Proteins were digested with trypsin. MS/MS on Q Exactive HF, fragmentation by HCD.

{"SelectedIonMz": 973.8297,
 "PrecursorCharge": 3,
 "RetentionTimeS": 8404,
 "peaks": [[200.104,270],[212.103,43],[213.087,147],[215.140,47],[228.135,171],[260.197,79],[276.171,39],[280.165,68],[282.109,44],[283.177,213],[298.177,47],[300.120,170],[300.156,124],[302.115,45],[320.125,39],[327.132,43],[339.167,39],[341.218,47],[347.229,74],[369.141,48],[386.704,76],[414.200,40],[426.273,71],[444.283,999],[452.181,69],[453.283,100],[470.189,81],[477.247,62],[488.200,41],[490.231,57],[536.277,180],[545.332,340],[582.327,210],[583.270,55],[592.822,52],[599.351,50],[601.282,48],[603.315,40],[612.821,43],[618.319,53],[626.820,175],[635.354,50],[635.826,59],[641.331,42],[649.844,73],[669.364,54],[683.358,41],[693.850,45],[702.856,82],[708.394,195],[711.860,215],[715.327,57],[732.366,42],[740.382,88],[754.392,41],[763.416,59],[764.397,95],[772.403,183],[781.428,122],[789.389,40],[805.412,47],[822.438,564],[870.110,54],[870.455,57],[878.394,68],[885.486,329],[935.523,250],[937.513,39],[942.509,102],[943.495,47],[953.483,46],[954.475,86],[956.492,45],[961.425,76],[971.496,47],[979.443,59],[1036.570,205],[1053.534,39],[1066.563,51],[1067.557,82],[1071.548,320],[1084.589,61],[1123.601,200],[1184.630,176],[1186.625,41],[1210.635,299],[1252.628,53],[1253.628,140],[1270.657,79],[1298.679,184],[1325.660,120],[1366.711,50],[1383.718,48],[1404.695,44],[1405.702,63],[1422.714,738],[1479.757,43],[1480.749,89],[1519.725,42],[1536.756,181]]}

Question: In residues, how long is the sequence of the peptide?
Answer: It contains 27 residues.

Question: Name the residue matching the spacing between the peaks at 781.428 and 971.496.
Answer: Between the peaks lies a gap of 190.068, matching tryptophan (W) with oxidation to kynurenine, for which the residue mass is 190.074.

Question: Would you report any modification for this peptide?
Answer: Yes, the following: oxidation to kynurenine on W9.

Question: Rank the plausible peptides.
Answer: QAPGKGLEW(+3.99)IGEINPDSSTINYTPSLK [strong]

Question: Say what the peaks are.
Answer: 200.104 = b2; 212.103 = int(NP); 213.087 = int(PD); 215.140 = int(TI); 228.135 = int(IN); 260.197 = y2; 280.165 = int(PSL-18); 282.109 = int(PDS-18); 283.177 = int(PGK); 298.177 = int(PSL); 300.120 = int(PDS); 300.156 = int(GLE); 302.115 = int(EW(+3.99)-18); 320.125 = int(EW(+3.99)); 327.132 = int(NPD); 347.229 = y3; 414.200 = int(GEIN); 426.273 = y4-18; 444.283 = y4; 453.283 = int(PGKGL); 477.247 = b9-18^2; 488.200 = int(PDSST); 490.231 = int(GLEW(+3.99)); 545.332 = y5; 582.327 = int(PGKGLE); 601.282 = int(PDSSTI); 626.820 = b12-18^2; 635.354 = b7-17; 635.826 = b12^2; 683.358 = b13-18^2; 702.856 = y13-18^2; 708.394 = y6; 711.860 = y13^2; 740.382 = b14-18^2; 763.416 = b8-18; 764.397 = b8-17; 781.428 = b8; 805.412 = y7-17; 822.438 = y7; 935.523 = y8; 943.495 = a9; 953.483 = b9-18; 954.475 = b9-17; 971.496 = b9; 1036.570 = y9; 1066.563 = b10-18; 1067.557 = b10-17; 1084.589 = b10; 1123.601 = y10; 1210.635 = y11; 1252.628 = b12-18; 1253.628 = b12-17; 1325.660 = y12; 1366.711 = b13-17; 1383.718 = b13; 1404.695 = y13-18; 1405.702 = y13-18 isotope; 1422.714 = y13; 1479.757 = b14-18; 1480.749 = b14-17; 1519.725 = y14-17; 1536.756 = y14

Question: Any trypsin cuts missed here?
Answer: Yes: after K5 (1 in all).